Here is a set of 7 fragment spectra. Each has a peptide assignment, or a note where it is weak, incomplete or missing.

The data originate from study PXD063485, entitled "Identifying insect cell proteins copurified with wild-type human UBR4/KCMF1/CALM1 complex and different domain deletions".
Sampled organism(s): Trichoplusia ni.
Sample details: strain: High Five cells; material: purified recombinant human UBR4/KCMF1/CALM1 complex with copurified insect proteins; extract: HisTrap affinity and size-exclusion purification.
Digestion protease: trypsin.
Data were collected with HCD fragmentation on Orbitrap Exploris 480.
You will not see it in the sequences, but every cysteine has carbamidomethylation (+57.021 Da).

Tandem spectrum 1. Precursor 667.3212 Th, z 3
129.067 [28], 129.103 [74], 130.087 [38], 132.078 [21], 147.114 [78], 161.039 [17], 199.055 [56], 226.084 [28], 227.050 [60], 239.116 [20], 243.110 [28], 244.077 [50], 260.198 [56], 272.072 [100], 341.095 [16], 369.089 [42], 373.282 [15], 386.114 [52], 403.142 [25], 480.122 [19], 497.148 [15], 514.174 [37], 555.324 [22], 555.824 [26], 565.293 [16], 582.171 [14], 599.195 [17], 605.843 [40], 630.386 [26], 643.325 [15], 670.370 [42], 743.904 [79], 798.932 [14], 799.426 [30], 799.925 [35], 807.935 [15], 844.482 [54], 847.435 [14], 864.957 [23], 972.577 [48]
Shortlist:
1. CQ(-17.03)NQFETHKVDEQILK | favoured
Peak annotations:
  129.103 y1-H2O
  130.087 y1-NH3
  147.114 y1
  226.084 int. Q(-17.03)N
  239.116 int. TH
  243.110 int. NQ
  244.077 a2
  260.198 y2
  272.072 b2
  369.089 b3-NH3
  373.282 y3
  386.114 b3
  497.148 b4-NH3
  514.174 b4
  555.324 y9(2+)
  555.824 y9(2+) M+1
  605.843 y10(2+)
  630.386 y5
  670.370 y11(2+)
  743.904 y12(2+)
  798.932 y13-H2O(2+)
  799.426 y13-NH3(2+)
  799.925 y13-NH3(2+) M+1
  807.935 y13(2+)
  844.482 y7
  864.957 y14(2+)
  972.577 y8

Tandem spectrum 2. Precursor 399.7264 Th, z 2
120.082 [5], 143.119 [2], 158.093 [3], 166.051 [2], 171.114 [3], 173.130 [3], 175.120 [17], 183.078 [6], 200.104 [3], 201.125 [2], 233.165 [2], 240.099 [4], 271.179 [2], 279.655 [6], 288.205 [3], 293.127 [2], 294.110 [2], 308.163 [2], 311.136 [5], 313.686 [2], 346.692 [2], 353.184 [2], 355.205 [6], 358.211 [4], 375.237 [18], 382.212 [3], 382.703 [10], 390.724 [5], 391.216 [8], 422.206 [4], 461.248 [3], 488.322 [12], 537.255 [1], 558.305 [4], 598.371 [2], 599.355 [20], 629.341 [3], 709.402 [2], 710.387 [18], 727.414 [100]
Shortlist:
1. AQ(-17.03)QLSIR | favoured
2. AQQ(-17.03)LSIR | outside chance
Peak annotations (best match):
  158.093 y1-NH3
  166.051 b2-NH3
  173.130 int. LS-CO
  175.120 y1
  183.078 b2
  201.125 int. LS
  240.099 int. Q(-17.03)Q
  271.179 y2-NH3
  288.205 y2
  293.127 b3-H2O
  294.110 b3-NH3
  311.136 b3
  353.184 int. Q(-17.03)QL
  355.205 y6-H2O(2+)
  358.211 y3-NH3
  375.237 y3
  390.724 parent-H2O(2+)
  391.216 parent-NH3(2+)
  488.322 y4
  598.371 y5-H2O
  599.355 y5-NH3
  709.402 y6-H2O
  710.387 y6-NH3
  727.414 y6

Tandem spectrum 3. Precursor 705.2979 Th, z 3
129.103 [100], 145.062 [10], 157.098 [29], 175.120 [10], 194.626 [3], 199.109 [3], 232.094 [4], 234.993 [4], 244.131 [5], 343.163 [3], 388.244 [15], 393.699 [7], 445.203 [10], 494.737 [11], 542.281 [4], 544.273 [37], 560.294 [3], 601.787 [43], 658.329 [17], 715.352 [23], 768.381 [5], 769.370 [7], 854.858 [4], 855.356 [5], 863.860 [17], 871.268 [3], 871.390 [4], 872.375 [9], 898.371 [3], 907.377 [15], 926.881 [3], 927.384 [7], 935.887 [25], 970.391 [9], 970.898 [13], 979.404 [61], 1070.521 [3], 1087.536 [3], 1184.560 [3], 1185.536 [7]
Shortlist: unknown

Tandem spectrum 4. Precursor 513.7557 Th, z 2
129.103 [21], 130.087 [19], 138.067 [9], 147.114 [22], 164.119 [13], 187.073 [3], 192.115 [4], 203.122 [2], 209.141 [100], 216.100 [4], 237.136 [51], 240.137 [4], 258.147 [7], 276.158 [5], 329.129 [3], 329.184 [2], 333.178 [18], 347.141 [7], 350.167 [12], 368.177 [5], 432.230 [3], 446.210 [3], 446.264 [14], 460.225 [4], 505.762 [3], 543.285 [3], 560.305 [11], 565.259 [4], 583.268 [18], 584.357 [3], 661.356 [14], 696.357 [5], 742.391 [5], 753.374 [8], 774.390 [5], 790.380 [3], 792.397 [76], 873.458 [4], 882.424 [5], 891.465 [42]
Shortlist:
1. HVM(+15.99)T(-18.01)NLGEK | probable
Peak annotations:
  129.103 y1-H2O
  130.087 y1-NH3
  147.114 y1
  187.073 int. GE
  209.141 a2
  237.136 b2
  258.147 y2-H2O
  276.158 y2
  333.178 y3
  446.264 y4
  543.285 y5-NH3
  560.305 y5
  790.380 y7

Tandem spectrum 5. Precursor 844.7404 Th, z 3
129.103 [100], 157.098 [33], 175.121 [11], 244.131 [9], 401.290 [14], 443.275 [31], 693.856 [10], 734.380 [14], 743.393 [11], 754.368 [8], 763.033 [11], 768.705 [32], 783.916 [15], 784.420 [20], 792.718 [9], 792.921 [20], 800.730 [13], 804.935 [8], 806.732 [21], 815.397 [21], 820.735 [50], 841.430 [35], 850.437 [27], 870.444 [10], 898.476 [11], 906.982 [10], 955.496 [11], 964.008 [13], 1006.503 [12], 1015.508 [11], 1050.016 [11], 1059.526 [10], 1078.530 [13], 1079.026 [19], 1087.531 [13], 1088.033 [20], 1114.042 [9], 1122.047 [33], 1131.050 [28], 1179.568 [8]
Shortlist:
1. GVSGSCNIDVVCPEGDGRRDIIR isolated at M+1 | uncertain
Peak annotations:
  129.103 a2
  157.098 b2
  175.121 y1
  244.131 b3
  401.290 y3
  443.275 y7(2+)
  1179.568 y21-NH3(2+)

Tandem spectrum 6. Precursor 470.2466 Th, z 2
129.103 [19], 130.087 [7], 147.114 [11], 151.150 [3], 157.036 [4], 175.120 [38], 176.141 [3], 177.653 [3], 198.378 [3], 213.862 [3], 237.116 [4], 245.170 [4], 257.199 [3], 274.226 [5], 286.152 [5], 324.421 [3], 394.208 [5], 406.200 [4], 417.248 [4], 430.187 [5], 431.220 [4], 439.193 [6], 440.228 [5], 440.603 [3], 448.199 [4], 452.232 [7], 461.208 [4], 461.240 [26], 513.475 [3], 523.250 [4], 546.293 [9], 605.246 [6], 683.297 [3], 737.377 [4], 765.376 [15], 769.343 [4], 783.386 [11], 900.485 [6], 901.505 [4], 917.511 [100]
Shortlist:
1. KKDELER plus a sodium ion in place of a proton (+21.982 Da), site not determined | probable
Peak annotations:
  175.120 y1
  257.199 b2
  286.152 y2-H2O
  394.208 b3
  406.200 y6(2+)
  417.248 y3
  461.240 parent-H2O(2+)
  523.250 b4
  546.293 y4
  683.297 y5
  765.376 b6

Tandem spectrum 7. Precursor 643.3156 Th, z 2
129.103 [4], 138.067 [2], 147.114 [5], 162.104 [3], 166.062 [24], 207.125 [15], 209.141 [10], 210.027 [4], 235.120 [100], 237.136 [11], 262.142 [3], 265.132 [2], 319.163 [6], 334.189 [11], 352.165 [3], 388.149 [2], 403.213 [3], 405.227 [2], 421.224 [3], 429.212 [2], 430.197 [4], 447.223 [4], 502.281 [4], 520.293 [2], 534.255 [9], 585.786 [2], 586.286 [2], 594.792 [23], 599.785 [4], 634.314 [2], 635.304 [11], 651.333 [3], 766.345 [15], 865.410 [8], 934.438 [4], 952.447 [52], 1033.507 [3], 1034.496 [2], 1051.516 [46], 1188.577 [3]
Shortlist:
1. PHVSVMTSQGDK | secure
Peak annotations:
  129.103 y1-H2O
  147.114 y1
  207.125 a2
  209.141 int. HV-CO
  235.120 b2
  237.136 int. HV
  262.142 y2
  319.163 y3
  334.189 b3
  388.149 int. SQGD
  403.213 b4-H2O
  421.224 b4
  429.212 y4-H2O
  430.197 y4-NH3
  447.223 y4
  502.281 b5-H2O
  520.293 b5
  534.255 y5
  585.786 y11-H2O(2+)
  586.286 y11-H2O(2+) M+1
  594.792 y11(2+)
  634.314 parent-H2O(2+)
  635.304 y6
  651.333 b6
  766.345 y7
  865.410 y8
  934.438 y9-H2O
  952.447 y9
  1033.507 y10-H2O
  1034.496 y10-NH3
  1051.516 y10
  1188.577 y11